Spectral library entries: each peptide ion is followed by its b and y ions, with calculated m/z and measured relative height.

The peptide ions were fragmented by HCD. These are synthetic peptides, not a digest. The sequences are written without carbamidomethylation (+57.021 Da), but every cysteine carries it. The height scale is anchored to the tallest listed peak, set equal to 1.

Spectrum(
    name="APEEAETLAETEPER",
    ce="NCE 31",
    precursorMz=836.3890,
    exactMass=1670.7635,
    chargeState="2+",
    peakList={
    169.097: (0.240, "b2"),
    175.119: (0.100, "y1"),
    298.140: (0.230, "b3"),
    401.214: (0.460, "y3"),
    427.182: (0.520, "b4"),
    498.219: (0.180, "b5"),
    530.257: (0.120, "y4"),
    627.262: (0.200, "b6"),
    631.305: (0.290, "y5"),
    728.310: (0.070, "b7"),
    752.344: (0.050, "y13^2+"),
    760.347: (0.410, "y6"),
    800.870: (0.210, "y14^2+"),
    831.384: (1.000, "y7"),
    841.394: (0.100, "b8"),
    912.431: (0.030, "b9"),
    944.468: (0.550, "y8"),
    1045.516: (0.870, "y9"),
    1174.559: (0.620, "y10"),
    1245.596: (0.600, "y11"),
    1374.638: (0.290, "y12"),
    1503.681: (0.190, "y13")
}
)

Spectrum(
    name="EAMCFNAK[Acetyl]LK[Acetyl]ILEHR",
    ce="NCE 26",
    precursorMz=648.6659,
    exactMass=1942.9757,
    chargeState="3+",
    peakList={
    175.119: (0.040, "y1"),
    201.087: (0.120, "b2"),
    312.178: (0.070, "y2"),
    441.220: (0.070, "y3"),
    554.305: (0.110, "y4"),
    560.846: (0.070, "y8^2+"),
    596.364: (0.120, "y9^2+"),
    653.385: (0.430, "y10^2+"),
    667.389: (0.120, "y5"),
    726.920: (0.920, "y11^2+"),
    806.935: (1.000, "y12^2+"),
    837.494: (0.110, "y6"),
    872.455: (0.410, "y13^2+"),
    907.974: (0.020, "y14^2+"),
    950.578: (0.090, "y7"),
    1120.684: (0.020, "y8")
}
)

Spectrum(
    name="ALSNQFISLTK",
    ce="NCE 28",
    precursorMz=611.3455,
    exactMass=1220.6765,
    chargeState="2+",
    peakList={
    147.113: (0.070, "y1"),
    185.128: (0.370, "b2"),
    248.160: (0.140, "y2"),
    272.160: (0.070, "b3"),
    361.245: (0.060, "y3"),
    386.203: (0.030, "b4"),
    418.747: (0.040, "y7^2+"),
    448.277: (0.390, "y4"),
    475.769: (0.040, "y8^2+"),
    514.262: (0.040, "b5"),
    519.285: (0.080, "y9^2+"),
    561.361: (0.200, "y5"),
    575.827: (0.070, "y10^2+"),
    661.330: (0.030, "b6"),
    708.429: (0.410, "y6"),
    774.414: (0.020, "b7"),
    836.488: (0.220, "y7"),
    950.531: (0.210, "y8"),
    1037.563: (1.000, "y9"),
    1150.647: (0.010, "y10")
}
)

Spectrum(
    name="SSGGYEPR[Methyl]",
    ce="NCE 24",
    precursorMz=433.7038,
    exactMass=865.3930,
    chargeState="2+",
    peakList={
    175.071: (0.320, "b2"),
    189.135: (0.030, "y1"),
    232.093: (0.020, "b3"),
    286.187: (0.220, "y2"),
    289.114: (0.050, "b4"),
    289.650: (0.070, "y4^2+"),
    346.672: (0.090, "y6^2+"),
    390.188: (0.110, "y7^2+"),
    415.230: (0.250, "y3"),
    452.178: (0.020, "b5"),
    578.293: (0.200, "y4"),
    635.315: (0.260, "y5"),
    692.336: (1.000, "y6"),
    779.368: (0.050, "y7")
}
)

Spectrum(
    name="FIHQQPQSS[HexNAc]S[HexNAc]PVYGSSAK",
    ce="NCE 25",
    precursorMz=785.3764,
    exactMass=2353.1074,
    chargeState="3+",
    peakList={
    147.113: (0.020, "y1"),
    305.182: (0.060, "y3"),
    392.214: (0.040, "y4"),
    398.219: (0.230, "b3"),
    404.714: (0.040, "y8^2+"),
    449.235: (0.140, "y5"),
    526.277: (0.310, "b4"),
    612.299: (0.170, "y6"),
    654.336: (1.000, "b5"),
    808.420: (0.390, "y8"),
    879.447: (0.050, "b7"),
    966.479: (0.390, "b8")
}
)

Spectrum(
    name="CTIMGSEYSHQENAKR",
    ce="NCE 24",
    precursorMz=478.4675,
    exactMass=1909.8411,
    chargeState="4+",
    peakList={
    175.119: (0.040, "y1"),
    244.651: (0.030, "y4^2+"),
    262.086: (0.250, "b2"),
    294.823: (0.030, "y7^3+"),
    303.214: (0.010, "y2"),
    323.834: (0.030, "y8^3+"),
    375.170: (0.160, "b3"),
    378.188: (0.100, "y9^3+"),
    421.202: (0.010, "y10^3+"),
    441.731: (0.150, "y7^2+"),
    450.213: (0.090, "y11^3+"),
    469.220: (0.410, "y12^3+"),
    485.247: (0.310, "y8^2+"),
    488.294: (0.030, "y4"),
    506.210: (0.040, "b4"),
    512.900: (0.460, "y13^3+"),
    550.595: (0.290, "y14^3+"),
    563.232: (0.040, "b5"),
    566.778: (0.450, "y9^2+"),
    617.337: (0.030, "y5"),
    631.300: (0.230, "y10^2+"),
    674.816: (0.140, "y11^2+"),
    703.326: (1.000, "y12^2+"),
    745.395: (0.040, "y6"),
    768.847: (0.530, "y13^2+"),
    779.306: (0.040, "b7")
}
)

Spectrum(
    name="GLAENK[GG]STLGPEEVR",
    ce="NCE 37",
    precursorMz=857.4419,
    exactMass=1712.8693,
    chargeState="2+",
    peakList={
    171.113: (0.210, "b2"),
    175.119: (0.310, "y1"),
    242.150: (0.190, "b3"),
    274.187: (0.310, "y2"),
    371.193: (0.060, "b4"),
    403.230: (0.130, "y3"),
    629.325: (0.220, "y5"),
    686.347: (0.670, "y6"),
    727.373: (0.070, "b6"),
    799.431: (0.340, "y7"),
    900.479: (0.450, "y8"),
    987.511: (1.000, "y9"),
    1229.648: (0.190, "y10"),
    1343.691: (0.160, "y11")
}
)

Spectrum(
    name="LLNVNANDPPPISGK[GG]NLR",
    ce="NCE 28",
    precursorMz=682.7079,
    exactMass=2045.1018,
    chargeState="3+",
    peakList={
    175.119: (0.050, "y1"),
    227.175: (0.170, "b2"),
    341.218: (0.170, "b3"),
    394.722: (0.020, "y6^2+"),
    402.246: (0.020, "y3"),
    440.287: (0.050, "b4"),
    499.791: (0.080, "y8^2+"),
    548.317: (0.400, "y9^2+"),
    554.330: (0.020, "b5"),
    596.844: (1.000, "y10^2+"),
    625.367: (0.040, "b6"),
    644.384: (0.020, "y4"),
    654.357: (0.050, "y11^2+"),
    701.405: (0.090, "y5"),
    711.378: (0.030, "y12^2+"),
    746.897: (0.030, "y13^2+"),
    788.437: (0.230, "y6"),
    803.918: (0.070, "y14^2+"),
    853.453: (0.030, "y15^2+"),
    854.437: (0.170, "b8"),
    910.474: (0.050, "y16^2+"),
    951.489: (0.030, "b9"),
    998.574: (0.330, "y8"),
    1048.542: (0.020, "b10"),
    1095.627: (0.180, "y9"),
    1192.680: (0.220, "y10"),
    1307.707: (0.030, "y11")
}
)

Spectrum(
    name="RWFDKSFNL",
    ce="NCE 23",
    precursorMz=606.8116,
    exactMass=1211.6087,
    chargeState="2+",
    peakList={
    132.102: (0.057, "y1"),
    246.145: (0.714, "y2"),
    343.188: (0.086, "b2"),
    393.213: (0.171, "y3"),
    410.709: (0.086, "b6^2+"),
    480.245: (0.114, "y4"),
    484.243: (0.457, "b7^2+"),
    490.256: (0.286, "b3"),
    541.264: (0.914, "b8^2+"),
    605.283: (1.000, "b4"),
    608.340: (0.514, "y5"),
    723.367: (0.057, "y6"),
    733.378: (0.657, "b5"),
    820.410: (0.314, "b6"),
    967.478: (0.743, "b7"),
    1056.515: (0.171, "y8")
}
)

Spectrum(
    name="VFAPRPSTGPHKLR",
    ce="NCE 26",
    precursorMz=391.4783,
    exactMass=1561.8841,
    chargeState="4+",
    peakList={
    175.119: (0.020, "y1"),
    247.144: (0.050, "b2"),
    288.203: (0.020, "y2"),
    325.708: (0.040, "y5^2+"),
    354.219: (0.020, "y6^2+"),
    415.911: (0.240, "y11^3+"),
    416.298: (0.040, "y3"),
    439.590: (1.000, "y12^3+"),
    488.613: (0.880, "y13^3+"),
    496.785: (0.020, "y9^2+"),
    553.357: (0.030, "y4"),
    623.362: (0.160, "y11^2+"),
    658.881: (0.030, "y12^2+")
}
)